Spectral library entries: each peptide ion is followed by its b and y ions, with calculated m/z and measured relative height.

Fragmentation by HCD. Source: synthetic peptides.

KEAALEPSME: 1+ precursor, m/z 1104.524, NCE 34
```text
* [148.06, 5] (y1)
* [258.14, 24] (b2)
* [279.10, 22] (y2)
* [329.18, 20] (b3)
* [366.13, 9] (y3)
* [400.22, 23] (b4)
* [463.19, 84] (y4)
* [513.30, 39] (b5)
* [592.23, 9] (y5)
* [642.35, 100] (b6)
* [705.31, 1] (y6)
* [739.40, 6] (b7)
* [826.43, 4] (b8)
* [957.47, 8] (b9)
```

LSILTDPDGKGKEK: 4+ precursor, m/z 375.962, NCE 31
```text
* [147.11, 14] (y1)
* [197.13, 6] (y5 3+)
* [201.12, 22] (b2)
* [276.16, 5] (y2)
* [286.83, 45] (y8 3+)
* [295.19, 2] (y5 2+)
* [314.21, 17] (b3)
* [323.70, 16] (y6 2+)
* [381.21, 24] (y7 2+)
* [404.25, 3] (y3)
* [427.29, 6] (b4)
* [429.74, 100] (y8 2+)
* [461.27, 19] (y4)
* [487.25, 9] (y9 2+)
* [537.77, 6] (y10 2+)
* [589.37, 2] (y5)
* [594.32, 4] (y11 2+)
* [646.39, 20] (y6)
* [761.42, 18] (y7)
* [858.47, 8] (y8)
* [973.49, 1] (y9)
```

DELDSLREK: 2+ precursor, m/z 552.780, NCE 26
```text
* [147.11, 8] (y1)
* [245.08, 100] (b2)
* [276.16, 3] (y2)
* [316.69, 5] (y5 2+)
* [358.16, 13] (b3)
* [374.20, 6] (y6 2+)
* [430.75, 78] (y7 2+)
* [432.26, 10] (y3)
* [473.19, 10] (b4)
* [495.27, 38] (y8 2+)
* [545.34, 13] (y4)
* [560.22, 3] (b5)
* [632.37, 51] (y5)
* [747.40, 100] (y6)
* [829.41, 5] (b7)
* [860.48, 64] (y7)
* [958.45, 11] (b8)
```

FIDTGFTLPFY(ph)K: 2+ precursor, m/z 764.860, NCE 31
```text
* [147.11, 3] (y1)
* [261.16, 14] (b2)
* [376.19, 10] (b3)
* [390.14, 12] (y2)
* [477.23, 3] (b4)
* [534.26, 2] (b5)
* [537.21, 5] (y3)
* [634.26, 100] (y4)
* [747.35, 13] (y5)
* [848.40, 14] (y6)
* [995.46, 8] (y7)
* [1052.49, 15] (y8)
* [1153.53, 11] (y9)
* [1268.56, 28] (y10)
```

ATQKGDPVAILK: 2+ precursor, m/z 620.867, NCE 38
```text
* [147.11, 100] (y1)
* [173.09, 19] (b2)
* [260.20, 96] (y2)
* [301.15, 37] (b3)
* [349.68, 15] (b7 2+)
* [373.28, 30] (y3)
* [399.21, 8] (b8 2+)
* [434.73, 5] (b9 2+)
* [444.32, 43] (y4)
* [470.79, 11] (y9 2+)
* [486.27, 6] (b5)
* [543.39, 4] (y5)
* [601.29, 61] (b6)
* [640.44, 95] (y6)
* [698.35, 27] (b7)
* [755.47, 8] (y7)
* [797.42, 39] (b8)
* [812.49, 57] (y8)
* [868.45, 71] (b9)
* [940.58, 35] (y9)
* [981.54, 13] (b10)
```

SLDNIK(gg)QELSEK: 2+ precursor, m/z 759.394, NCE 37
```text
* [147.11, 46] (y1)
* [201.12, 76] (b2)
* [276.16, 21] (y2)
* [316.15, 47] (b3)
* [363.19, 90] (y3)
* [393.21, 2] (b6 2+)
* [430.19, 35] (b4)
* [476.27, 50] (y4)
* [488.26, 5] (y7 2+)
* [543.28, 19] (b5)
* [544.80, 8] (y8 2+)
* [605.31, 58] (y5)
* [733.37, 74] (y6)
* [785.42, 4] (b6)
* [975.51, 100] (y7)
* [1042.52, 2] (b8)
* [1088.59, 24] (y8)
* [1202.64, 11] (y9)
* [1317.66, 16] (y10)
```

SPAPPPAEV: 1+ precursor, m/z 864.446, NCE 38
```text
* [185.09, 8] (b2)
* [247.13, 3] (y2)
* [256.13, 7] (b3)
* [318.17, 2] (y3)
* [353.18, 6] (b4)
* [415.22, 22] (y4)
* [450.23, 2] (b5)
* [512.27, 100] (y5)
* [609.32, 32] (y6)
```

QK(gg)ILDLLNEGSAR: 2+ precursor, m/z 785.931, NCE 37
```text
* [175.12, 19] (y1)
* [246.16, 3] (y2)
* [333.19, 5] (y3)
* [371.20, 8] (b2)
* [390.21, 35] (y4)
* [484.29, 9] (b3)
* [519.25, 13] (y5)
* [633.30, 34] (y6)
* [746.38, 42] (y7)
* [859.46, 85] (y8)
* [974.49, 78] (y9)
* [1087.57, 100] (y10)
* [1200.66, 86] (y11)
```